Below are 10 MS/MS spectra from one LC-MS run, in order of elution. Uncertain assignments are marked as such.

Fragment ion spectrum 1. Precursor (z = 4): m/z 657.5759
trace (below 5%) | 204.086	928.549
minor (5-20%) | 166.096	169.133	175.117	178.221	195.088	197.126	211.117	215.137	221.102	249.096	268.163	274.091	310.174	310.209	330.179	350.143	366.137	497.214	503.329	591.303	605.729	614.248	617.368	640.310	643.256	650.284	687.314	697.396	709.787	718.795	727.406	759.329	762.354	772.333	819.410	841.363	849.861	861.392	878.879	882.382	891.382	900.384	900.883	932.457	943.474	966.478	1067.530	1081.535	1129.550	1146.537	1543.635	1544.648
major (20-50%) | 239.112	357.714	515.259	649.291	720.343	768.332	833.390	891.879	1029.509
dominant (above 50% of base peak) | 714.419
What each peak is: y1 (175.117), y4 (503.329), y5 (617.368), y6 (714.419), y6++ (357.714), y8 (928.549), y19++ (1081.535), b2 (239.112), b6 (650.284), b13++ (718.795), b14++ (768.332), b15++ (849.861), b16++ (900.384), y6-NH3 (697.396), b2-H2O (221.102), b13-H2O++ (709.787), b14-H2O++ (759.329), b16-H2O++ (891.382), b16-NH3++ (891.879), a2 (211.117), int. TI-H2O (197.126), int. TI (215.137), b16++ M+1 (900.883)
Leading candidate: HTPEGQEAADRDEVYTIPNSLKR selected as M+1 0.99

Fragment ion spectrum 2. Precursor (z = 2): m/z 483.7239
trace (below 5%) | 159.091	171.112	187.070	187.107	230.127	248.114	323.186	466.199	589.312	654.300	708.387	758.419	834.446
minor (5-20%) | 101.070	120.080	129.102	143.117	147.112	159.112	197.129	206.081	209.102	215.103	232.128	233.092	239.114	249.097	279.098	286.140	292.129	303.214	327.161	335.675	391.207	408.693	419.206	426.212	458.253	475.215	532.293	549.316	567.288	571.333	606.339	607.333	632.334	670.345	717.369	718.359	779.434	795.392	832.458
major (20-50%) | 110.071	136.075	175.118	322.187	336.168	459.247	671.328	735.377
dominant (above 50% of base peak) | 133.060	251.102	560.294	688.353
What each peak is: y1 (175.118), y2 (322.187), y3 (459.247), y4 (560.294), y5 (688.353), y6++ (426.212), b2 (279.098), y5-H2O (670.345), y5-NH3 (671.328), y5-H2O++ (335.675), y5-NH3++ (336.168), a2 (251.102), parent-NH3++ (475.215), int. TH (239.114), int. YQ (292.129), immonium Q (101.070), immonium H (110.071), immonium F (120.080), immonium Y (136.075)
Leading candidate: DYQTHFR 0.99

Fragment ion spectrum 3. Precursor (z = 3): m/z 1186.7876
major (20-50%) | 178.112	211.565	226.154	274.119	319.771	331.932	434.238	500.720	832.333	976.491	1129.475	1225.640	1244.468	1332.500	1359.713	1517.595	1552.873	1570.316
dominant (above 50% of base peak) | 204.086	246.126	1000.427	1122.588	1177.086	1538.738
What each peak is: y7 (832.333), y9 (1000.427), y9++ (500.720), y10 (1129.475), b2 (274.119), b11 (1517.595), a2 (246.126)
Leading candidate: C[Carbamidomethyl]IPQHWYC[Carbamidomethyl]DQETDC[Carbamidomethyl]FDASDEPASC[Carbamidomethyl]GHSER selected as M+1 0.60; other 0.40

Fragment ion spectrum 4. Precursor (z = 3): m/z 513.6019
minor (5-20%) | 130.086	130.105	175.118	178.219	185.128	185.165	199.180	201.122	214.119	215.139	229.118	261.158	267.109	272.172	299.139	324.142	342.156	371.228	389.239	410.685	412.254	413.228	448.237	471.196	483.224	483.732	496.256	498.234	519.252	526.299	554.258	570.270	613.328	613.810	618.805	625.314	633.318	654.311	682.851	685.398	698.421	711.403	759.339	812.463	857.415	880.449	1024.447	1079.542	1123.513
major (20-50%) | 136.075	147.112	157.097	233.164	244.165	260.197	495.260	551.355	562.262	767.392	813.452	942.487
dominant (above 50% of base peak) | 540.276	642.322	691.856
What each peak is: y1 (147.112), y2 (260.197), y3 (389.239), y4 (526.299), y5 (613.328), y7 (813.452), y8 (942.487), y9 (1079.542), y9++ (540.276), y10++ (613.810), y11++ (642.322), y12++ (691.856), b2 (157.097), y1-NH3 (130.086), y3-H2O (371.228), y11-H2O++ (633.318), y12-H2O++ (682.851), int. SL (201.122), int. HE (267.109), int. GFH (342.156), int. GFHE (471.196)
Leading candidate: GVVGFHESLSHELK 0.99

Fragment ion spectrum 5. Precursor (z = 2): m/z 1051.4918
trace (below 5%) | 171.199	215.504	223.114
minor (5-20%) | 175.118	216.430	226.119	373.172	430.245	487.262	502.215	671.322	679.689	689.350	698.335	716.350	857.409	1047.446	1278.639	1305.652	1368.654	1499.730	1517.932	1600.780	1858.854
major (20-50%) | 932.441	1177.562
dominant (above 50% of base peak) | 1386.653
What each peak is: y1 (175.118), y4 (430.245), y5 (487.262), y8 (932.441), y12 (1386.653), y13 (1499.730), y14 (1600.780), y16 (1858.854), b3 (373.172), b4 (502.215), b6 (716.350), y6-H2O (671.322), y7-H2O (857.409), y12-H2O (1368.654), b2-H2O (226.119), b6-H2O (698.335)
Leading candidate: DKEETLPLEDGWW[Oxidation]GPGTR 0.40; DKEETLPLEDGW[Oxidation]WGPGTR 0.35; other 0.25

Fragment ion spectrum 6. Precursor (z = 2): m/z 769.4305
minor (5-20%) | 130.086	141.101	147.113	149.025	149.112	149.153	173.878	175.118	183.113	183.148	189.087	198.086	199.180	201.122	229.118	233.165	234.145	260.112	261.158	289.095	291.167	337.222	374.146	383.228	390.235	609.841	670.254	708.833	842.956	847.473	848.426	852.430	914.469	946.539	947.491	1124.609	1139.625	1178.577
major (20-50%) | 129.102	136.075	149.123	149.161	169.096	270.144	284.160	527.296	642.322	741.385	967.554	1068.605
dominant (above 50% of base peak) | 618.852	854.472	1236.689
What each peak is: y1 (147.113), y2 (234.145), y3 (291.167), y4 (390.235), y5 (527.296), y6 (642.322), y7 (741.385), y8 (854.472), y9 (967.554), y10 (1068.605), y12 (1236.689), y12++ (618.852), b2 (189.087), y1-H2O (129.102), y1-NH3 (130.086), y12-H2O++ (609.841), b3-H2O (284.160), int. PA-CO (141.101), int. PA (169.096), int. PAT (270.144), int. TIPA (383.228)
Leading candidate: STIPATLLVDHVGSK 0.99

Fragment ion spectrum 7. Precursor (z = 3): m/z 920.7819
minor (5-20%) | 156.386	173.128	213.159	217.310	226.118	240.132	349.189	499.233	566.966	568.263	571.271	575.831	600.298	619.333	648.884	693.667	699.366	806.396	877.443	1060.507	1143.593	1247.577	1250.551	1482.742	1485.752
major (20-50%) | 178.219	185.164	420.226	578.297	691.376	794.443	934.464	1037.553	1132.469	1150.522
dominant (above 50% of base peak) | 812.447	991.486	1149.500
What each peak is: y3 (349.189), y4 (420.226), y6 (578.297), y7 (691.376), y9 (877.443), y10 (934.464), y11 (991.486), b2 (213.159), b5 (571.271), b6 (699.366), b7 (812.447), b7-H2O (794.443), a2 (185.164)
Leading candidate: VLEDNKLP[Oxidation]GAIC[Carbamidomethyl]SLT[Dehydrated]C[Carbamidomethyl]GGADIGTAMAK 0.40; other 0.60

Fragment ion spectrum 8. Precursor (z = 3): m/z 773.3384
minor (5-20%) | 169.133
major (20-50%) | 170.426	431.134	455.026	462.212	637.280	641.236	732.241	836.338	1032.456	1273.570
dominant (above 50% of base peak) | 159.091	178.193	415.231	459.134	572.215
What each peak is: y4 (415.231), y7 (836.338), y9 (1032.456), y12 (1273.570), y12++ (637.280), b3 (459.134), b4 (572.215), b5 (732.241), a3 (431.134), immonium W (159.091)
Leading candidate: C[Pyro-carbamidomethyl]EWLC[Carbamidomethyl]LLSPSGPVC[Carbamidomethyl]TC[Carbamidomethyl]PNGK 0.40; other 0.60

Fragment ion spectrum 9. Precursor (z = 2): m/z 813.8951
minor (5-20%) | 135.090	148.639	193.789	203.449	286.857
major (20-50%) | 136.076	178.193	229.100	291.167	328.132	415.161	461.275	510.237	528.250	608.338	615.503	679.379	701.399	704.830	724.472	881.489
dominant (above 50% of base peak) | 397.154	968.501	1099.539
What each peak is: y3 (291.167), y5 (461.275), y6 (608.338), y7 (679.379), y9 (881.489), y10 (968.501), y11 (1099.539), b3 (328.132), b4 (415.161), b5 (528.250), b4-H2O (397.154), b5-H2O (510.237), a2 (229.100)
Leading candidate: C[Pyro-carbamidomethyl]IASLMSTTAFGLGSK 0.70; other 0.30

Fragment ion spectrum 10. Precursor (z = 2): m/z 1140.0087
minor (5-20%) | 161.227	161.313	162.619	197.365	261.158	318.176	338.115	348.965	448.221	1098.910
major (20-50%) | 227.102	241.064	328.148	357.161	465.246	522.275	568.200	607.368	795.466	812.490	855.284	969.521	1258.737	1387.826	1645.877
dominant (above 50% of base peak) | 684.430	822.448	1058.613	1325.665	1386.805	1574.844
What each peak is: y3 (318.176), y4 (465.246), y7 (822.448), y8 (969.521), y11 (1325.665), b2 (241.064), b3 (338.115), b5 (568.200), b8 (855.284), y4-NH3 (448.221), int. PET (328.148)
Leading candidate: C[Pyro-carbamidomethyl]PPETDDGVPC[Carbamidomethyl]VFPFIFNGK 0.40; other 0.60

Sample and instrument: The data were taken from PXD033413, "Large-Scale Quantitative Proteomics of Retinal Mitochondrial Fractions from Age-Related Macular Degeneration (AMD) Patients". Organism: Homo sapiens. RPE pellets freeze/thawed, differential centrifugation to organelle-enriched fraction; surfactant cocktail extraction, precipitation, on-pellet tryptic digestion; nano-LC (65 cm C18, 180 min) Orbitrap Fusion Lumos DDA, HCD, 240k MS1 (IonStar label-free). The sample: material: retinal pigment epithelium, organelle-enriched fraction; clinical group: early AMD (Minnesota Grading System stage 2). Cleavage enzyme: trypsin. MS/MS acquired on Orbitrap Fusion Lumos.